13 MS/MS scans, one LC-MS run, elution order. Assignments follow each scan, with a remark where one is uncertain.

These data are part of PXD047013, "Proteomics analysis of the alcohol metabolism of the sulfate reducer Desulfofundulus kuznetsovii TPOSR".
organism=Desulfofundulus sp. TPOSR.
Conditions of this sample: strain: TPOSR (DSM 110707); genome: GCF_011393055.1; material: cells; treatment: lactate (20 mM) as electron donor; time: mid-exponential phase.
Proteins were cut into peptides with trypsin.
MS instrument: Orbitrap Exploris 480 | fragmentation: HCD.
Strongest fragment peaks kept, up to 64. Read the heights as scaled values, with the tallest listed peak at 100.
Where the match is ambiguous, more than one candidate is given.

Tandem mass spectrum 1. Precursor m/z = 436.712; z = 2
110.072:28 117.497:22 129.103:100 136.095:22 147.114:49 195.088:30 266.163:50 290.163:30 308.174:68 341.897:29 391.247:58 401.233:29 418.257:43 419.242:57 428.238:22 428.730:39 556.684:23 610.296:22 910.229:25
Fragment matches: no assignments
Sequence: no peptide assigned

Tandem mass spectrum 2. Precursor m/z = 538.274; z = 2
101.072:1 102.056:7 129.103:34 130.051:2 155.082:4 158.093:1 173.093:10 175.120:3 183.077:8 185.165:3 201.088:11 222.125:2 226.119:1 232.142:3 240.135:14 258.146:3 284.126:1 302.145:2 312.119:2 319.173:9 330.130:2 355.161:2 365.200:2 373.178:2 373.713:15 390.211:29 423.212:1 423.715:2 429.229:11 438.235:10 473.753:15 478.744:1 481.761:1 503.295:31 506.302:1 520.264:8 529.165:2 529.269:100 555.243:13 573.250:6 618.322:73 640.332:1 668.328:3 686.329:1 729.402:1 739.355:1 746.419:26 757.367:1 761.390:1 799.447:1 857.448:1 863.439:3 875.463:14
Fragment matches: y1+ +R = 175.120; y3+ +NT = 390.211; y5+ +ID = 618.322; b2+ +KE = 258.146; y1-NH3+ = 158.093; b2-H2O+ = 240.135; b6-H2O+ = 668.328; prec-H2O++ = 529.269; internal EA-CO = 173.093; internal EA-H2O = 183.077; internal EA = 201.088; internal EAE-H2O = 312.119; internal EAE = 330.130; E immonium = 102.056
Sequence: KEAEIDNTR - 0.40; alternatively something else - 0.60

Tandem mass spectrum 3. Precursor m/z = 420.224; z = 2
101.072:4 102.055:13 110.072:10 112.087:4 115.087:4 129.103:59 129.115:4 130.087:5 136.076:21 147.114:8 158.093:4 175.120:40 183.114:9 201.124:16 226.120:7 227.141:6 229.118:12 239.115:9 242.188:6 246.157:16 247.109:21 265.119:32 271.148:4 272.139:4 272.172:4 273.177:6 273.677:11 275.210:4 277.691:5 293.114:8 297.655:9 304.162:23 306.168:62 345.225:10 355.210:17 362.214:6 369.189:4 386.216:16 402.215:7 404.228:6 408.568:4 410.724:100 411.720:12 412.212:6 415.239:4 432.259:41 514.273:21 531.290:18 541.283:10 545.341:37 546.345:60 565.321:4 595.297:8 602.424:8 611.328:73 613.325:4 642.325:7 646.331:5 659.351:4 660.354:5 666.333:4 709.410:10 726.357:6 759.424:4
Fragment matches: y1+ +R = 175.120; y2+ +P = 272.172; y3+ +N = 386.216; y4+ +Q = 514.273; y5+ +P = 611.328; y5++ = 306.168; y6+ +D = 726.357; b2+ +ID = 229.118; y1-NH3+ = 158.093; y3-NH3+ = 369.189; y5-NH3++ = 297.655; a2+ = 201.124; Q immonium = 101.072; R-NH3 immonium = 112.087; R immonium = 129.115
Sequence: IDPQNPR - 0.95
Formula: C35H58N12O12
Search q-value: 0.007

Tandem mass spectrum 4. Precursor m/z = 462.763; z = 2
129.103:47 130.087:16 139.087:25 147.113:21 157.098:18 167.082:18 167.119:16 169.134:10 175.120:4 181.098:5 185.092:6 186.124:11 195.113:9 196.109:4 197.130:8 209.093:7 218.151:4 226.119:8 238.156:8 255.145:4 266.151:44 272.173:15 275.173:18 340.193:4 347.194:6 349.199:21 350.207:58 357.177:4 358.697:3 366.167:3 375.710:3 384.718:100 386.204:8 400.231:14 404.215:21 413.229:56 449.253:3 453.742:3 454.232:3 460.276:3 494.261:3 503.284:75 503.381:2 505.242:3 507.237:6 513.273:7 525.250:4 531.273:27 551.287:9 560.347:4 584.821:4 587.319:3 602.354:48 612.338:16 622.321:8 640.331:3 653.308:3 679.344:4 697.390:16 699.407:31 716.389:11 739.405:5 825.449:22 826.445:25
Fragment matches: no assignments
Sequence: unassigned

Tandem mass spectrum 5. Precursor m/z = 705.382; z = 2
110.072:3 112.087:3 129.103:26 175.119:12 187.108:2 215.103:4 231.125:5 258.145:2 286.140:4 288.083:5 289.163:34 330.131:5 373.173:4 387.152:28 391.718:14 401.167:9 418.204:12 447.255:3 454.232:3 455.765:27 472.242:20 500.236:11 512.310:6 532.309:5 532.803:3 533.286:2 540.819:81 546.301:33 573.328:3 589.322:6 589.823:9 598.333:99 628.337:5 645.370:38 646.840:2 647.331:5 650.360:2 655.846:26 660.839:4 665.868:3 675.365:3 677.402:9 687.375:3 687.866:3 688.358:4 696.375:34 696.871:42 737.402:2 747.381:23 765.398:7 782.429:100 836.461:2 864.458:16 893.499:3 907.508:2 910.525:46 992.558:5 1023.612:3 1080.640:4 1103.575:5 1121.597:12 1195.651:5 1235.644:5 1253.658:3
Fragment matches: no assignments
Sequence: unknown

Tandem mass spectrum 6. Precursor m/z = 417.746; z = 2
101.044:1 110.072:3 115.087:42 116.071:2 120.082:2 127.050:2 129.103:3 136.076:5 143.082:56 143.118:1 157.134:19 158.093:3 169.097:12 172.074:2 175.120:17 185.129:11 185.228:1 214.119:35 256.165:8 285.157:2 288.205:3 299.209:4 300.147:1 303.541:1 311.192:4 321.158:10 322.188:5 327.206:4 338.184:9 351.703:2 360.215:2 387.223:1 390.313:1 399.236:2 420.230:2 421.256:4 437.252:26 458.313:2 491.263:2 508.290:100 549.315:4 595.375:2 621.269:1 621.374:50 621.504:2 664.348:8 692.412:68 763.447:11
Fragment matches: y1+ +R = 175.120; y2+ +Y = 338.184; y3+ +V = 437.252; y4+ +A = 508.290; y5+ +L = 621.374; y5++ = 311.192; y6+ +A = 692.412; y7+ +A = 763.447; b2+ +AA = 143.082; b3+ +A = 214.119; b4+ +L = 327.206; y1-NH3+ = 158.093; y2-NH3+ = 321.158; y3-NH3+ = 420.230; y4-NH3+ = 491.263; a2+ = 115.087; a4+ = 299.209; internal AL-CO = 157.134; internal AL = 185.129; internal AAL = 256.165; Y immonium = 136.076
Sequence: AAALAVYR - 0.98
Formula: C38H63N11O10
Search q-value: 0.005

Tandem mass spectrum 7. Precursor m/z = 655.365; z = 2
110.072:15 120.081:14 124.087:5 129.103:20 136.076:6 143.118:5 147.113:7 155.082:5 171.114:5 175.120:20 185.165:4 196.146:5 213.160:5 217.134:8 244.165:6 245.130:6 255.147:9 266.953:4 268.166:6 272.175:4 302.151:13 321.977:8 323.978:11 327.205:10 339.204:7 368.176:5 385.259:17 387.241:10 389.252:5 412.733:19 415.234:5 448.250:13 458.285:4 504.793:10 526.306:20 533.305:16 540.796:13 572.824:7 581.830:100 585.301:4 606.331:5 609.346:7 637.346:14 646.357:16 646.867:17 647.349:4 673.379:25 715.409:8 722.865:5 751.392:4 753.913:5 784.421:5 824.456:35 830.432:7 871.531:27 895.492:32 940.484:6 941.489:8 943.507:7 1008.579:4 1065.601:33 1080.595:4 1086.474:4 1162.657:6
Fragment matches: y1+ +R = 175.120; y7+ = 824.456; y7++ = 412.733; y8+ +A = 895.492; y8++ = 448.250; y9+ +K[Acetyl] = 1065.601; y9++ = 533.305; y10+ +P = 1162.657; y10++ = 581.830; b2+ +FP = 245.130; b3+ +K[Acetyl] = 415.234; a2+ = 217.134; a3+ = 387.241; prec-H2O++ = 646.357; F immonium = 120.081; Y immonium = 136.076; K(ac) immonium = 143.118
Sequence: FPK[Acetyl]AMVGAYKR - 0.40; alternatively something else - 0.60

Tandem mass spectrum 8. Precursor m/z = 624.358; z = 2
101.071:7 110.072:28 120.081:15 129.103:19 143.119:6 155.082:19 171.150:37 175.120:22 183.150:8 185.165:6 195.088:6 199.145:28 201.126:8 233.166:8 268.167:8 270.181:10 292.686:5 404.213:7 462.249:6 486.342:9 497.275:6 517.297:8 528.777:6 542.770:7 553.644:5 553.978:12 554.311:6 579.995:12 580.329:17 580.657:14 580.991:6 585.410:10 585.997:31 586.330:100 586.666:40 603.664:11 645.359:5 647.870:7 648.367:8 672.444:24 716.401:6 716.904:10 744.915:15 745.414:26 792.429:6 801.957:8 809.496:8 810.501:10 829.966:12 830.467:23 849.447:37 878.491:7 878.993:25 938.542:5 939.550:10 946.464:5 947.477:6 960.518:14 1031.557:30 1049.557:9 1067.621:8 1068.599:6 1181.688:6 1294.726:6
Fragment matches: no assignments
Sequence: no confident match

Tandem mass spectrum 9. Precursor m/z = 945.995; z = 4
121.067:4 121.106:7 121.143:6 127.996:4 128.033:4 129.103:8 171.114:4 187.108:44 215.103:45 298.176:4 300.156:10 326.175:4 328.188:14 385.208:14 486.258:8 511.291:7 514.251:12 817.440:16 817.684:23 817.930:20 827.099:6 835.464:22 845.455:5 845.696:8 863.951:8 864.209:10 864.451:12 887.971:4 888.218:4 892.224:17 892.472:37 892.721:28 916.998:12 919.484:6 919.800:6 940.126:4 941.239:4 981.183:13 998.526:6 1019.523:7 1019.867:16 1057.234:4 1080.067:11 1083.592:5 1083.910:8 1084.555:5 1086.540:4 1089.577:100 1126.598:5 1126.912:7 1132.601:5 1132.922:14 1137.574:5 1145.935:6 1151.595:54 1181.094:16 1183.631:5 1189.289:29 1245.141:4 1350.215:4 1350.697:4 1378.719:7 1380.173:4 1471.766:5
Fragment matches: no assignments
Sequence: no peptide assigned

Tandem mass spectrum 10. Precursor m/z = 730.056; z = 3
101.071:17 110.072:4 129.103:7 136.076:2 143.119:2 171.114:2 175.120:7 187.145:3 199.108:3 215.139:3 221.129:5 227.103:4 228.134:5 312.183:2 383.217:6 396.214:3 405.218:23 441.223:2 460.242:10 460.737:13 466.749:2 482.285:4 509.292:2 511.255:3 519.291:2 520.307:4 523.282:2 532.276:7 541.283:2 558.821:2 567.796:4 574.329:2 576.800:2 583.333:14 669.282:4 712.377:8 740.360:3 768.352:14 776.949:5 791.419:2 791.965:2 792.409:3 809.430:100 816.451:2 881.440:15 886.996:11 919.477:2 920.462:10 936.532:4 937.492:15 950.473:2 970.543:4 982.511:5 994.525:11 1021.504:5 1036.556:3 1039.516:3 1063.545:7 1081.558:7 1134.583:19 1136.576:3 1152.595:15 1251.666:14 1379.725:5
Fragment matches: no assignments
Sequence: unidentified

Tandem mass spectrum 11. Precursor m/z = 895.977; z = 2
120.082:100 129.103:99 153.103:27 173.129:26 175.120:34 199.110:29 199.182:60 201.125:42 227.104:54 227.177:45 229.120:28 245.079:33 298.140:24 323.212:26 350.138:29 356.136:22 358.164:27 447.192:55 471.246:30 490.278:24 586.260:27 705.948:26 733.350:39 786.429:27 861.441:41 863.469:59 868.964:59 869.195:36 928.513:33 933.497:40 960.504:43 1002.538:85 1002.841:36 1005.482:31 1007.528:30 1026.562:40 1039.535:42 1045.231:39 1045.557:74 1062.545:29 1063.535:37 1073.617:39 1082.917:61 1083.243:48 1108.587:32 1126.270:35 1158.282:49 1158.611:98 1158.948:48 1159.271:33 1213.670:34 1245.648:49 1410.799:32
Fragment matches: no assignments
Sequence: no reliable match

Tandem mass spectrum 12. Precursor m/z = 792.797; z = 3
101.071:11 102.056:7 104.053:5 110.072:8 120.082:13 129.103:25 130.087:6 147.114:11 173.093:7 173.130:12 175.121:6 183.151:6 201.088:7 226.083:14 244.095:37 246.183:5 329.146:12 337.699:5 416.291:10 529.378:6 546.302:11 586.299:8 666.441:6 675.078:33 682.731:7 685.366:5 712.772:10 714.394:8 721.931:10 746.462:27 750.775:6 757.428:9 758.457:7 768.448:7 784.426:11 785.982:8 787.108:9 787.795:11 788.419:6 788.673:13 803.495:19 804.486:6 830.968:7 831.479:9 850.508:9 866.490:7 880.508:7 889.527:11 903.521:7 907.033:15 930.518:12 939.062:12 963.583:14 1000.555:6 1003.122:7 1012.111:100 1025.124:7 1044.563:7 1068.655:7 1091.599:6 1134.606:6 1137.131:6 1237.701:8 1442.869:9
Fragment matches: no assignments
Sequence: no confident match

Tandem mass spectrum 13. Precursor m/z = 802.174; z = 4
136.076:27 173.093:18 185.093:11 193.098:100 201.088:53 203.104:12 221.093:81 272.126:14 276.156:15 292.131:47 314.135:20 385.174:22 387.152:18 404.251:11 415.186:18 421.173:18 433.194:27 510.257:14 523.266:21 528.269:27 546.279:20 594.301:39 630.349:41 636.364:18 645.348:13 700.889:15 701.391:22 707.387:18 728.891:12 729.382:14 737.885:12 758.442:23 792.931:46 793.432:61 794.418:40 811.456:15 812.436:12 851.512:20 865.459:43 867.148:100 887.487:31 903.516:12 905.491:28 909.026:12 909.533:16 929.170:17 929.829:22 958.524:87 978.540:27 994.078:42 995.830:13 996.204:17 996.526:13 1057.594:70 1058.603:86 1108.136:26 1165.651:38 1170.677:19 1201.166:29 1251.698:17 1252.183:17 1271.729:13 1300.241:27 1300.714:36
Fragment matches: y4+ = 523.266; y5+ +A = 594.301; y6+ +I = 707.387; y7+ +S = 794.418; y8+ +A = 865.459; y9+ +L = 978.540; y16++ = 851.512; y17++ +D = 909.026; y19++ +GL = 994.078; y20++ +E = 1058.603; y21++ +V = 1108.136; y22++ +D = 1165.651; y23++ +A = 1201.166; y24++ +T = 1251.698; y25+++ +P = 867.148; y26+++ +D = 905.491; y27+++ +A = 929.170; b2+ +GY = 221.093; b3+ +A = 292.131; b4+ +E = 421.173; a2+ = 193.098; internal TA = 173.093; internal AE = 201.088; internal AEA = 272.126; internal DPT = 314.135; internal ADPT = 385.174; internal AEAD = 387.152; internal ADVE = 415.186; Y immonium = 136.076; y17++ M+1 = 909.533
Sequence: GYAEADPTADVEGLDAARKLAILASIAFNSR - 0.99
Formula: C140H225N39O47
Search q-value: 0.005